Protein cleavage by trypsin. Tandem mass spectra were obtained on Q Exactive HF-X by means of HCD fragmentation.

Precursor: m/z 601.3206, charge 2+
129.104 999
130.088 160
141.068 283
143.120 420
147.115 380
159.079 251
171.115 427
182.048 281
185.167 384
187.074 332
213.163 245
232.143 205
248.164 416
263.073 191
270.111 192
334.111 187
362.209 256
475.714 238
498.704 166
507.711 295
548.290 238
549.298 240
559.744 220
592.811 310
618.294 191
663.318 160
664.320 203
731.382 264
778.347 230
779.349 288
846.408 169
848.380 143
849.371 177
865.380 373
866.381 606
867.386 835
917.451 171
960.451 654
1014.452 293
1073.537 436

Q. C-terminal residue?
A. Residue: arginine (R).

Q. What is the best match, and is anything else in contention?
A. KLNDLEQEGR
ID confidence: 0.99
Other contenders: -

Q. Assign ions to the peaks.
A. [(232.143, "y2"), (592.811, "parent-NH3^2"), (618.294, "y5"), (731.382, "y6"), (846.408, "y7"), (960.451, "y8"), (1073.537, "y9")]
Another precursor seems to contribute: ADM[Oxidation]SDDWNTK (2+), giving y1 147.115, b2 187.074, y2 248.164, b3 334.111, y3 362.209, y4 548.290, y5 663.318, y6 778.347, y7 865.380